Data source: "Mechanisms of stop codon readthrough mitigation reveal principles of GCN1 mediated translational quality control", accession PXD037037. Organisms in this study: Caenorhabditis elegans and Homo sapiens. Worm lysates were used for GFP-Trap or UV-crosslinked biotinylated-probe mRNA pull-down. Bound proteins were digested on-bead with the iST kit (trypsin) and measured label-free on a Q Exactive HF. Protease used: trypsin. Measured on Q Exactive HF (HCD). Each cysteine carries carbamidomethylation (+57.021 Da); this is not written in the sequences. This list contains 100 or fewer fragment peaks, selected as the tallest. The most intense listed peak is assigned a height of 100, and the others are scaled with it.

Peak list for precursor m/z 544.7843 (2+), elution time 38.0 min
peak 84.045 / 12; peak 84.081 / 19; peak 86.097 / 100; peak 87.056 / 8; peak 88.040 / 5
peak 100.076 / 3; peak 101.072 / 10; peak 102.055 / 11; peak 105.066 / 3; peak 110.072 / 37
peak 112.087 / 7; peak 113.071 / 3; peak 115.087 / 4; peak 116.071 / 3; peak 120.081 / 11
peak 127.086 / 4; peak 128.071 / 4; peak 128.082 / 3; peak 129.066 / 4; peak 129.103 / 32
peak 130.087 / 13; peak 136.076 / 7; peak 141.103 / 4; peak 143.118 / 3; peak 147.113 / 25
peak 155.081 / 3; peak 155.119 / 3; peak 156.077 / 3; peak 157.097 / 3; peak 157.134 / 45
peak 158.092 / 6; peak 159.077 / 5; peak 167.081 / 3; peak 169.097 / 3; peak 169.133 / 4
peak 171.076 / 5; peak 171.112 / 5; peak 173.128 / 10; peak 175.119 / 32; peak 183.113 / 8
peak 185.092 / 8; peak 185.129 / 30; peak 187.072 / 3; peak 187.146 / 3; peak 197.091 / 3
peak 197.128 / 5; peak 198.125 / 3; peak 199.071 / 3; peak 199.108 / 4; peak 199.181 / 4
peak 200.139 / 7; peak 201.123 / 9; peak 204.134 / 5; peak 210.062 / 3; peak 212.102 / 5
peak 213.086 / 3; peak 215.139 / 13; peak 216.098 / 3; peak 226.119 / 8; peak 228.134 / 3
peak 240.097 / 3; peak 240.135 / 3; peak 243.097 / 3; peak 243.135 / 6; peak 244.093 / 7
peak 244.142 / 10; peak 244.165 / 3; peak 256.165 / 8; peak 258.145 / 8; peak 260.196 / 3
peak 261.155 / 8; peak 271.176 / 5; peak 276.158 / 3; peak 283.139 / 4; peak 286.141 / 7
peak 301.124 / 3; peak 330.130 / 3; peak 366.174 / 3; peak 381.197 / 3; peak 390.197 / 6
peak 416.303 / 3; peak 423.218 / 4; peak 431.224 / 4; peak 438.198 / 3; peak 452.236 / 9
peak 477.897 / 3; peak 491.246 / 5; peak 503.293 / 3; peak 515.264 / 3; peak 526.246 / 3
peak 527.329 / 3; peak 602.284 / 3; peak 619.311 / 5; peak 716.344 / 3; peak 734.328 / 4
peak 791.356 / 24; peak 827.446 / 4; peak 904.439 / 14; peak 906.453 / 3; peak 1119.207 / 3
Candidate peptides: {"ALLGDQTNEK": "99%"}
Mods: none; Formula: C45H77N13O18; Monoisotopic mass: 1087.5510 Da; Mass error: +2.8 ppm; Matched intensity: 49%; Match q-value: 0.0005; Source protein: Choline/carnitine acyltransferase domain-containing protein (CELE_T20B3.1, Q9XUN8); Protein positions: 452-461; Taxon: Caenorhabditis elegans; Neutral mass: 1087.554 Da
Identified fragments:
- imm E-18, 84.045
- imm K-17, 84.081
- imm L/I, 86.097
- imm N, 87.056
- imm D, 88.040
- imm Q, 101.072
- imm E, 102.055
- y1-18, 129.103
- y1-17, 130.087
- y1, 147.113
- a2, 157.134
- b2, 185.129
- y2-18, 258.145
- y2, 276.158
- internal LGD, 286.141
- y3, 390.197
- y4, 491.246
- y5-17, 602.284
- y5, 619.311
- y6, 734.328
- y7, 791.356
- y8, 904.439